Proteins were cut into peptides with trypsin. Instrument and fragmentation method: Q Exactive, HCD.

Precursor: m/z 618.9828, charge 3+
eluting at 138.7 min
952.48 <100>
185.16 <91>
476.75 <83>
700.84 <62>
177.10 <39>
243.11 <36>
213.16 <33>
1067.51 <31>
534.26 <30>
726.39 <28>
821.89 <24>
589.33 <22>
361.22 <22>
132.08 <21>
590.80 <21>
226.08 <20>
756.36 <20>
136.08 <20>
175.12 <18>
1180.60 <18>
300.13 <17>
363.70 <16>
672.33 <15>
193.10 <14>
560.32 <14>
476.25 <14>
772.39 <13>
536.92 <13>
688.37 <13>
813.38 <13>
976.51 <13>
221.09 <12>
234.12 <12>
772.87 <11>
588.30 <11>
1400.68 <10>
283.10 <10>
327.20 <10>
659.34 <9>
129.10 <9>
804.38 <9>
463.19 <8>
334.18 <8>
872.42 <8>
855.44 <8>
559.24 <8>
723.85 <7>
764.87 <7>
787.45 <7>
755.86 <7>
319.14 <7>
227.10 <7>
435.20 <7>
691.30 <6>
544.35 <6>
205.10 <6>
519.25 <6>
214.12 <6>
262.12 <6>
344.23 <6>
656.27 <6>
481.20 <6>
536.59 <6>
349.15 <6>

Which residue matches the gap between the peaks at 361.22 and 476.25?
Difference 115.03, in line with aspartate (D) (residue mass 115.03).

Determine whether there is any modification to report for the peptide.
No, there is none to report.

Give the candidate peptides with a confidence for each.
1) LVNQGYLDPEHLDSVR | almost certain, 99%

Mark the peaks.
175.12: y_1; 361.22: y_3; 476.25: y_4; 589.33: y_5; 726.39: y_6; 363.70: y_6++; 855.44: y_7; 952.48: y_8; 476.75: y_8++; 1067.51: y_9; 534.26: y_9++; 1180.60: y_10; 590.80: y_10++; 672.33: y_11++; 1400.68: y_12; 700.84: y_12++; 764.87: y_13++; 821.89: y_14++; 213.16: b_2; 327.20: b_3; 755.86: y_13-H2O++; 756.36: y_13-NH3++; 813.38: y_14-NH3++; 185.16: a_2; 193.10: int GY-CO; 214.12: int VN; 221.09: int GY; 227.10: int PE; 243.11: int NQ; 300.13: int NQG; 334.18: int GYL; 349.15: int QGY; 463.19: int NQGY; 136.08: immonium Y

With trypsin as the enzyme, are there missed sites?
There are none.

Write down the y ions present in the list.
y1, y3, y4, y5, y6, y7, y8, y9, y10, y11, y12, y13 and y14.

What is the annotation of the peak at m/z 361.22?
That's y_3 at m/z 361.22, in other words the last 3 residues (SVR), charge 1+.

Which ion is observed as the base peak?
The annotation at m/z 952.48 is y_8, which stands for the last 8 residues (PEHLDSVR), charge 1+.